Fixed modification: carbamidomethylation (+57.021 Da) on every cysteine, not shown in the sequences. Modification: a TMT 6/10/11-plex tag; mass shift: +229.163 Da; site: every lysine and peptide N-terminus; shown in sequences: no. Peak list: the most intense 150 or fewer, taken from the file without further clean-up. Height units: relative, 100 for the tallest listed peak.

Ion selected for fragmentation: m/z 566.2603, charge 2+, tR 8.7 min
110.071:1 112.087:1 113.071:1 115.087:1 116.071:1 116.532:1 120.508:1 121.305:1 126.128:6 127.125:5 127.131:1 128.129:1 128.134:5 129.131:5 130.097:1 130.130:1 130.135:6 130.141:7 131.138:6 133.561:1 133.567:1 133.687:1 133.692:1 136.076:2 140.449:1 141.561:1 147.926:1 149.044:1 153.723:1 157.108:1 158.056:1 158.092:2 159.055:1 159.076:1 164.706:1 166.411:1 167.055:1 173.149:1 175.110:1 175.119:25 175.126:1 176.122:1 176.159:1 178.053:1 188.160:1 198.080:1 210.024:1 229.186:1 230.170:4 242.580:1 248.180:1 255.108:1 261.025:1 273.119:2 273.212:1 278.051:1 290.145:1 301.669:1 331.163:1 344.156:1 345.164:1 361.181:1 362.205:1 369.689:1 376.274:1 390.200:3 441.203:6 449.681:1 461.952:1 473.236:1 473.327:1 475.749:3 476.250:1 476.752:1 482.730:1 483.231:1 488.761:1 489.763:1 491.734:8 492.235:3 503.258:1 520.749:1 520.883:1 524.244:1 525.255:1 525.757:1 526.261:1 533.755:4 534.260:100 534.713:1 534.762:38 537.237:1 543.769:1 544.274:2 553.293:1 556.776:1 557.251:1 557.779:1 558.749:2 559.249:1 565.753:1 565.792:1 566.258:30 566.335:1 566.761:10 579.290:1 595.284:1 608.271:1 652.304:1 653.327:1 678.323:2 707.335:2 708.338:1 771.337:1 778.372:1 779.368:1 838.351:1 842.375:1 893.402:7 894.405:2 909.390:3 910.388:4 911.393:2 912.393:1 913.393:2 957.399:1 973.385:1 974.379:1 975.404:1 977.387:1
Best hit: CM(+15.99)AYADR (confidence 0.99)
Mods: oxidation on M2; Theoretical neutral mass: 1130.5052 Da; Error: +0.8 ppm; Share of listed intensity explained: 78%; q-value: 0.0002; Precursor neutral mass: 1130.506 Da; Residues the ladder does not order: none
Assigned peaks: 112.087 immonium R-NH3, 126.128 tag reporter, 127.125 tag reporter, 127.131 tag reporter, 128.129 tag reporter, 128.134 tag reporter, 129.131 tag reporter, 130.130 tag reporter, 130.135 tag reporter, 130.141 tag reporter, 131.138 tag reporter, 136.076 immonium Y, 157.108 y(1)-H2O, 158.092 y(1)-NH3, 175.119 y(1), 176.122 y(1) M+1, 230.170 cleaved tag, 273.119 y(2)-NH3, 290.145 y(2), 344.156 y(3)-NH3, 361.181 y(3), 362.205 a(1), 390.200 b(1), 473.236 b(2)-CH4SO, 524.244 y(4), 534.260 parent-CH4SO²⁺, 534.762 parent-CH4SO²⁺ M+1, 537.237 b(2), 544.274 b(3)-CH4SO, 557.251 parent-H2O²⁺, 566.258 parent²⁺, 566.761 parent²⁺ M+1, 595.284 y(5), 608.271 b(3), 678.323 y(6)-CH4SO, 707.335 b(4)-CH4SO, 708.338 b(4)-CH4SO M+1, 771.337 b(4), 778.372 b(5)-CH4SO, 779.368 b(5)-CH4SO M+1, 842.375 b(5), 893.402 b(6)-CH4SO, 894.405 b(6)-CH4SO M+1, 957.399 b(6)

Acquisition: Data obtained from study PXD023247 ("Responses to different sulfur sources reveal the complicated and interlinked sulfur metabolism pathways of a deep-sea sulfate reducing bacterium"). Sample from Oceanidesulfovibrio marinus. Experimental condition: run type: fraction series; strain: CS1; material: cells. Proteolysis was carried out with trypsin. Fragmentation was carried out by HCD, with Q Exactive Plus as the instrument.